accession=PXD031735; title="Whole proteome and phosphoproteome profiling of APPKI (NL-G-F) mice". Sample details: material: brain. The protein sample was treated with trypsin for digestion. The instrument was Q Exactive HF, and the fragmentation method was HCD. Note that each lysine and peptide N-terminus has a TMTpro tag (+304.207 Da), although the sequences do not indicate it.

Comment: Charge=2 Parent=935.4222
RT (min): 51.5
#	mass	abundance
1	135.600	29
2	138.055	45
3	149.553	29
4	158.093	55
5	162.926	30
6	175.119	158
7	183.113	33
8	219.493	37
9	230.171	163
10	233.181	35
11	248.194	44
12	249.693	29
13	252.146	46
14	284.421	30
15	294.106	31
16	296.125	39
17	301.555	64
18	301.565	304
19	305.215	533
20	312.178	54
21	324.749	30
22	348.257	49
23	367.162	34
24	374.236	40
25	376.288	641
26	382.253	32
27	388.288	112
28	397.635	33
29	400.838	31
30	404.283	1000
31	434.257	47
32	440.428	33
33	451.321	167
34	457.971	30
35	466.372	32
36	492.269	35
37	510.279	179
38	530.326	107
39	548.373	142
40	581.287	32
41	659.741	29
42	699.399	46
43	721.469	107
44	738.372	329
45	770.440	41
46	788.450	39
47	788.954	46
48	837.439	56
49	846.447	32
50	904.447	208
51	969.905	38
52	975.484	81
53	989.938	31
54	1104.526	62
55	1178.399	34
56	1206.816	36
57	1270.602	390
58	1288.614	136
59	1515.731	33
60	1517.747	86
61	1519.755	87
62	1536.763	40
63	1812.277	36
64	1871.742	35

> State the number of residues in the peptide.
The peptide has 13 residues.

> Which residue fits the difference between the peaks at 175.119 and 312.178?
Taking the difference yields 137.059, in agreement with histidine (H), residue mass 137.059.

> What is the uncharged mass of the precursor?
Take the m/z, subtract 1.00728, multiply what remains by 2, and you get 1868.830 Da.

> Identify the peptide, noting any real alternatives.
VPS(+79.97)EAPS(+79.97)PMPTHR [99%]

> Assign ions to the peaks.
[(404.283, "b1"), (376.288, "a1"), (305.215, "cleaved tag"), (738.372, "y6"), (904.447, "y8-H3PO4"), (510.279, "y4"), (175.119, "y1"), (975.484, "y9-H3PO4"), (1104.526, "y10-H3PO4"), (158.093, "y1-NH3"), (312.178, "y2"), (699.399, "b4-H3PO4"), (770.440, "b5-H3PO4"), (492.269, "y4-H2O")]